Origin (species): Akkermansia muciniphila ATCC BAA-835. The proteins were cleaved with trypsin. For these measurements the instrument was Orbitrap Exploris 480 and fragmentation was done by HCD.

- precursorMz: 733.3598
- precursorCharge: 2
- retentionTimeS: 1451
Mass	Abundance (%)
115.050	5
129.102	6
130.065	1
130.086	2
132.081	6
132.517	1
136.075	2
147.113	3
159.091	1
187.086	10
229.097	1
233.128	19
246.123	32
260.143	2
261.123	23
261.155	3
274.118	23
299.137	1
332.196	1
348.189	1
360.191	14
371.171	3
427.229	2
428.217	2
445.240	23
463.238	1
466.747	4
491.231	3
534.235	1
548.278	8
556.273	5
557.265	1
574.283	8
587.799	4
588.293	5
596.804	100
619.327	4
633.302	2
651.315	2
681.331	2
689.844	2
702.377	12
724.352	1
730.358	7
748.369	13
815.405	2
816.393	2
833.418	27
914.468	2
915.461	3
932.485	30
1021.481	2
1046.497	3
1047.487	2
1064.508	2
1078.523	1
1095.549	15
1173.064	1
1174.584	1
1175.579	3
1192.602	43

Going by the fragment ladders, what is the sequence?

Precursor record: m/z 733.3598 | charge 2+ | neutral mass 1464.705 Da.

y fragments, read from the C-terminus, starting with one water and one proton (19.018):
y1 147.113: +128.095 = K
y2 261.155: +114.042 = N
y3 348.189: +87.034 = S
y4 445.240: +97.051 = P
y5 574.283: +129.043 = E
y6 702.377: +128.094 = K
y7 833.418: +131.041 = M
y8 932.485: +99.067 = V
y9 1095.549: +163.064 = Y
y10 1192.602: +97.053 = P
What remains between the final y ion and the whole peptide (MH+)? 273.11 = a gap that could be S + W

The b ladder begins at 1.007 (a proton) and is read from the N-terminus:
b2 274.118: +273.111 = a gap that could be S + W
b3 371.171: +97.053 = P
b4 534.235: +163.064 = Y
b5 633.302: +99.067 = V
b ion 1021.481: +388.179 = an unread stretch

From these steps alone: (273.111 Da)PYVMKEPSNK.

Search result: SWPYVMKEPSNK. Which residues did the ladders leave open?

SW accounts for the 273.111 gap (calc. 273.111).
Total: 1464.707 Da calculated, 1464.705 Da from the precursor.

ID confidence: 99%
Labelled peaks: 147.113 y1, 261.155 y2, 348.189 y3, 445.240 y4, 574.283 y5, 702.377 y6, 833.418 y7, 932.485 y8, 466.747 y8 2+, 1095.549 y9, 548.278 y9 2+, 1192.602 y10, 596.804 y10 2+, 689.844 y11 2+, 274.118 b2, 371.171 b3, 534.235 b4, 633.302 b5, 1021.481 b8, 129.102 y1-H2O, 130.086 y1-NH3, 427.229 y4-H2O, 428.217 y4-NH3, 556.273 y5-H2O, 815.405 y7-H2O, 816.393 y7-NH3, 914.468 y8-H2O, 915.461 y8-NH3, 1078.523 y9-NH3, 1174.584 y10-H2O, 1175.579 y10-NH3, 587.799 y10-H2O 2+, 588.293 y10-NH3 2+, 681.331 y11-NH3 2+, 246.123 a2, 724.352 prec-H2O 2+, 233.128 int PY-CO, 260.143 int MK, 261.123 int PY, 299.137 int PSN, 360.191 int PYV, 491.231 int PYVM, 619.327 int PYVMK, 748.369 int PYVMKE, 136.075 imm Y, 159.091 imm W